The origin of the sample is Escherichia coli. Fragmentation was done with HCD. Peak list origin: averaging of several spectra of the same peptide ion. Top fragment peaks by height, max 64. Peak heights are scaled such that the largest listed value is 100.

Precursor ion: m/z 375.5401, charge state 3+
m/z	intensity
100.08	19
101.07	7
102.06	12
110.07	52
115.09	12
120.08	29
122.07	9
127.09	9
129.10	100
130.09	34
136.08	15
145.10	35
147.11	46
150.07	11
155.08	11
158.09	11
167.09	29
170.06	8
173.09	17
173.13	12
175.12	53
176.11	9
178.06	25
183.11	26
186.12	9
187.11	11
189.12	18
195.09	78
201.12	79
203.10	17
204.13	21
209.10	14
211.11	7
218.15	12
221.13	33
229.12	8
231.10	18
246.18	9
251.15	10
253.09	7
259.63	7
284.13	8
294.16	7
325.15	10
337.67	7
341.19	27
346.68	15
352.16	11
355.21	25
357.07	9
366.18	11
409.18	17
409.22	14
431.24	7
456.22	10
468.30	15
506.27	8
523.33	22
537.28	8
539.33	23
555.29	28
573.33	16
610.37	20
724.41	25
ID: ATEVNAALHAK (confidence 0.99)
PTMs: none
Molecular formula: C48H81N15O16
Theoretical neutral mass: 1123.5986 Da
Peak labels:
102.06	E immonium
110.07	H immonium
129.10	y1-H2O
130.09	y1-NH3
145.10	a2
147.11	y1
155.08	b2-H2O
173.09	b2
201.12	y2-NH3
218.15	y2
284.13	b3-H2O
355.21	y3
468.30	y4
539.33	y5
610.37	y6
724.41	y7